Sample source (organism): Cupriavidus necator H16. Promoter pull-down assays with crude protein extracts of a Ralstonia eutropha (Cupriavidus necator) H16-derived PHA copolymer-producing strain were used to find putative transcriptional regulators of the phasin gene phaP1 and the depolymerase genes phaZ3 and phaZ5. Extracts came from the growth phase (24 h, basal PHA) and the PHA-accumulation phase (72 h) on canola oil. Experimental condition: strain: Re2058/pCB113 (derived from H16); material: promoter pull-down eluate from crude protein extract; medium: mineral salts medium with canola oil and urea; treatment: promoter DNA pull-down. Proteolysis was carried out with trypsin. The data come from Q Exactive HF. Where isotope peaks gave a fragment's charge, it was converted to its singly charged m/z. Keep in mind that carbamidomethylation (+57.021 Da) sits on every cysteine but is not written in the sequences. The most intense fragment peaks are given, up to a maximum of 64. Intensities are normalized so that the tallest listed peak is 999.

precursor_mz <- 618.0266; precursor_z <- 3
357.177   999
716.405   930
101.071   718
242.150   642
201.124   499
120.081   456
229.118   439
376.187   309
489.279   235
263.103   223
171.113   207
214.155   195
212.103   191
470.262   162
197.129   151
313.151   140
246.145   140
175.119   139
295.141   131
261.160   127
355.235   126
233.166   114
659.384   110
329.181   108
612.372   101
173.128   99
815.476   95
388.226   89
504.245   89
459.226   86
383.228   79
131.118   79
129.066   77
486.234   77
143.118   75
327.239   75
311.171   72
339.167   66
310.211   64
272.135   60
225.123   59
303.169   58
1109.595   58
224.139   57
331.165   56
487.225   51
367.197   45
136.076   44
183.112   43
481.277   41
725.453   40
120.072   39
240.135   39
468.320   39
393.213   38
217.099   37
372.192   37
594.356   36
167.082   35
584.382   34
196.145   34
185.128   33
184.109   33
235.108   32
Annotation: 175.119 (y1+ +R) | 388.226 (y3+ +VN) | 489.279 (y4+ +T) | 659.384 (y6+ +GI) | 716.405 (y7+ +G) | 815.476 (y8+ +V) | 171.113 (b2+ +IG) | 242.150 (b3+ +A) | 355.235 (b4+ +L) | 468.320 (b5+ +L) | 612.372 (b7+ +SG) | 725.453 (b8+ +L) | 272.135 (y2-NH3+) | 224.139 (b3-H2O+) | 594.356 (b7-H2O+) | 143.118 (a2+) | 214.155 (a3+) | 327.239 (a4+) | 295.141 (int PNT-H2O) | 313.151 (int PNT) | 329.181 (int GGIT)
Candidates, best first:
- IGALLSGLPNTVGGITVNR (0.99)
PTMs: none
Molecular formula: C81H142N24O25
Explained intensity: 37%
Cleavages seen: 12 of 18
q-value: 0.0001